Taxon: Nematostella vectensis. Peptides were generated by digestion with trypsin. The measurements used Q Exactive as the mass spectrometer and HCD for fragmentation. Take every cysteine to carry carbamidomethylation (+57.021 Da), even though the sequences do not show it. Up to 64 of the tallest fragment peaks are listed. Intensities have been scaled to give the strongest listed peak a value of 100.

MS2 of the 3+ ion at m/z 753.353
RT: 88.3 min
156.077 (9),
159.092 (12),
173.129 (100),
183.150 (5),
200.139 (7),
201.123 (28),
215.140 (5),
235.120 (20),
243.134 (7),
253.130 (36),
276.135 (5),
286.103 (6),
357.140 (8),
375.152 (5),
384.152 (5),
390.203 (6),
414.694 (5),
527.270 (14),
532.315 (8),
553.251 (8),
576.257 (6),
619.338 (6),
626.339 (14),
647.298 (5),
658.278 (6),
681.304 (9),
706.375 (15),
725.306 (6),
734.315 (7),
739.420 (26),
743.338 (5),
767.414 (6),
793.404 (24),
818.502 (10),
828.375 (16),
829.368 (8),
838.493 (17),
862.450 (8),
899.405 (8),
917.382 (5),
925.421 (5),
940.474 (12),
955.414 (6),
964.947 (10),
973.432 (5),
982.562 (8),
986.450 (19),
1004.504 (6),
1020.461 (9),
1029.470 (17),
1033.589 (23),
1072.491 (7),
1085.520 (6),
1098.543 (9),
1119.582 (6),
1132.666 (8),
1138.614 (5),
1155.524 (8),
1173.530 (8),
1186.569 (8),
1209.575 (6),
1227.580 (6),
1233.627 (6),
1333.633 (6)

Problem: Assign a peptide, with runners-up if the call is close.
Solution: SIEGGVNHMFTVSAFQYHPH (confidence 99%)

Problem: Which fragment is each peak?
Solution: 156.077 = y1+, 253.130 = y2+, 553.251 = y4+, 828.375 = y6+, 414.694 = y6++, 986.450 = y8+, 1085.520 = y9+, 1186.569 = y10+, 1333.633 = y11+, 964.947 = y17++, 1029.470 = y18++, 201.123 = b2+, 925.421 = b9+, 1072.491 = b10+, 1173.530 = b11+, 235.120 = y2-H2O+, 1020.461 = y18-H2O++, 1155.524 = b11-H2O+, 173.129 = a2+, 215.140 = int(IE-CO), 243.134 = int(IE), 276.135 = int(FQ), 576.257 = int(FQYH)

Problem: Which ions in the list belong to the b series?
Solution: b2, b9, b10 and b11.

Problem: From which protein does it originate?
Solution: Glucosamine-6-phosphate isomerase (NEMVEDRAFT_v1g180131, A7RND1), residues 215 to 234.

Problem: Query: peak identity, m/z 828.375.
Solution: What appears at m/z 828.375 is y6+, namely the last 6 residues (FQYHPH), charge 1+.